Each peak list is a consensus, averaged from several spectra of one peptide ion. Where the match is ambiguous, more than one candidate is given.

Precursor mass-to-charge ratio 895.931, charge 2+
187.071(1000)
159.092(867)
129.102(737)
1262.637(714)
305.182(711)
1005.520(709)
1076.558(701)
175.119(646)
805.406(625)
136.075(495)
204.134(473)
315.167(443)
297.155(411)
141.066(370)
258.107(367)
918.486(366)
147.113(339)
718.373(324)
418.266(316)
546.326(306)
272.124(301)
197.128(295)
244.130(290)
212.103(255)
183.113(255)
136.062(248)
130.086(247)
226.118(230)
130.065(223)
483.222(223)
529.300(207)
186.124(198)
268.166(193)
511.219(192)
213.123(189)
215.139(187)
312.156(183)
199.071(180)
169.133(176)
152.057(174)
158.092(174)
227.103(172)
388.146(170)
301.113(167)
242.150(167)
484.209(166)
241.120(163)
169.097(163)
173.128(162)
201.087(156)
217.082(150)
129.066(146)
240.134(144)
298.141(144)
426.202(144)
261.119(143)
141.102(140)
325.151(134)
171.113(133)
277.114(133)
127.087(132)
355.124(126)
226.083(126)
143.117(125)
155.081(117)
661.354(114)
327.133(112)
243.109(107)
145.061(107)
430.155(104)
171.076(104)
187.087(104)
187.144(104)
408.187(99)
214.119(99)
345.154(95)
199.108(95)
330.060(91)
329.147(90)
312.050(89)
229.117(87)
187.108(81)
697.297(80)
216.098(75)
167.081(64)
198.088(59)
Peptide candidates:
#1 GEAN(deam)GVWASLSGDQLTGK, high, 99%
Chemical formula: C76H119N21O29 | Intensity explained: 55% | Bond coverage: 15 of 17 | Protein's organism: Escherichia coli | Stretches of unproven order: G1-E2, N4-G5
Peak assignments: 129.102: y1-H2O, 130.086: y1-NH3, 145.061: internal SG, 147.113: y1, 159.092: Imm-W, 186.124: y2-H2O, 187.071: b2, 187.108: y2-NH3, 187.144: internal LT-CO, 197.128: internal LT-H2O, 201.087: internal EA, 204.134: y2, 215.139: internal LT, 242.150: internal QL, 258.107: b3, 272.124: internal N(deam)GV, 301.113: internal GDQ, 305.182: y3, 345.154: internal WAS, 355.124: b4-H2O, 388.146: internal SGDQ, 418.266: y4, 430.155: b5, 511.219: b6-H2O, 529.300: y5-NH3, 546.326: y5, 661.354: y6, 697.297: b7-H2O, 718.373: y7, 805.406: y8, 918.486: y9, 1005.520: y10, 1076.558: y11, 1262.637: y12

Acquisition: Biological source: Escherichia coli. Fragmented using HCD.